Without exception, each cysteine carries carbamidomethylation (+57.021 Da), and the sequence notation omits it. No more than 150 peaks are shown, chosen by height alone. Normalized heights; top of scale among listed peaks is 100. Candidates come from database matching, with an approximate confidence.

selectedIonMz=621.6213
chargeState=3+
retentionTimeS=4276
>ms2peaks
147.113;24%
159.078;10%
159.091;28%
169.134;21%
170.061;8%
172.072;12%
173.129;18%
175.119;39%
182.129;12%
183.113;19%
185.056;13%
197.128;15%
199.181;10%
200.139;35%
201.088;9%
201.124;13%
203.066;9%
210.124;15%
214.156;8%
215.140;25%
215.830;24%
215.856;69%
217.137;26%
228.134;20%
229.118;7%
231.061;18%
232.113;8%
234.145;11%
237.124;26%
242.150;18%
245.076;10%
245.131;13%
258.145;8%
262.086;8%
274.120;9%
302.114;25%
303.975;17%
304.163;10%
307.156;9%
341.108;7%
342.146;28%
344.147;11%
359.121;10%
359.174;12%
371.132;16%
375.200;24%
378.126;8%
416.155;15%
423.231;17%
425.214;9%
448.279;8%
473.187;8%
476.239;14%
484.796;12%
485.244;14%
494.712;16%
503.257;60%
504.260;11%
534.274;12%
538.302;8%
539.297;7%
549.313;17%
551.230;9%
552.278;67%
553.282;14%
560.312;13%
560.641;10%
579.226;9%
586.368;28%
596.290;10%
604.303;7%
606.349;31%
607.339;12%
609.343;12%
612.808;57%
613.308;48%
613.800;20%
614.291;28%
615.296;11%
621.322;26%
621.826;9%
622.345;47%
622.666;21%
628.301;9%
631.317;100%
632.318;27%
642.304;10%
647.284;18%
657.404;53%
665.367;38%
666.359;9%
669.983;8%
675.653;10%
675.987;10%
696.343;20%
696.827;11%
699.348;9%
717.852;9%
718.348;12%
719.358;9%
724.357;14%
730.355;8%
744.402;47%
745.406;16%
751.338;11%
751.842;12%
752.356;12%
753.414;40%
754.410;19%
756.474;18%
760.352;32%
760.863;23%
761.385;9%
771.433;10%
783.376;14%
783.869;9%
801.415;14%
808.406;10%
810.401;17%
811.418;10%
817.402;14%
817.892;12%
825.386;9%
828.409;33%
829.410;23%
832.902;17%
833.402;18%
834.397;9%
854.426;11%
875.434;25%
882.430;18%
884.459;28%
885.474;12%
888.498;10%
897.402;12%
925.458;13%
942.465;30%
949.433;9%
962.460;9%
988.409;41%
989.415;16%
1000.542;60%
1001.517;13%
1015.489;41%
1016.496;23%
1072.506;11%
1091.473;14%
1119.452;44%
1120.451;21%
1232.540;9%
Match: DDIQRAECMLQQAER - 99%
Elemental formula: C73H123N25O28S2
Calculated mass: 1861.8411 Da
Precursor error: +0.5 ppm
Taxon: Bos taurus
Order not fixed by the main ion series: E7-C8
Ions assigned: y1+ = 175.119; a2+ = 203.066; b2+ = 231.061; y2+ = 304.163; y5-H2O++ = 307.156; b3+ = 344.147; y3+ = 375.200; y4-H2O+ = 485.244; b8++ = 494.712; y4+ = 503.257; y4+ M+1 = 504.260; b9-H2O++ = 551.230; y5-NH3+ = 614.291; y5-NH3+ M+1 = 615.296; b5+ = 628.301; y5+ = 631.317; y5+ M+1 = 632.318; y11++ = 696.343; b6+ = 699.348; y6+ = 744.402; y6+ M+1 = 745.406; y12-NH3++ = 751.842; y12++ = 760.352; y7+ = 875.434; b8+ = 988.409; b8+ M+1 = 989.415; b9+ = 1119.452; b9+ M+1 = 1120.451; b10+ = 1232.540
Probable co-eluting peptide: QVMMFSATLSK, charge 2, m/z 621.82; its peaks: y1+ = 147.113; b2+ = 228.134; y2+ = 234.145; b3+ = 359.174; y4+ = 448.279; y6+ = 606.349; y7+ = 753.414; y8+ = 884.459; y9+ = 1015.489

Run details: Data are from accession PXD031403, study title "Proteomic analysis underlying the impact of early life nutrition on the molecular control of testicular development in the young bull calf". The biological source of the sample is Bos taurus. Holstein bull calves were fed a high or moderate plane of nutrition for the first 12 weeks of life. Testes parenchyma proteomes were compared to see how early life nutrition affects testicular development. Conditions of this sample: material: testes parenchyma. Cleavage enzyme: trypsin. The measurements used Q Exactive as the mass spectrometer and HCD for fragmentation.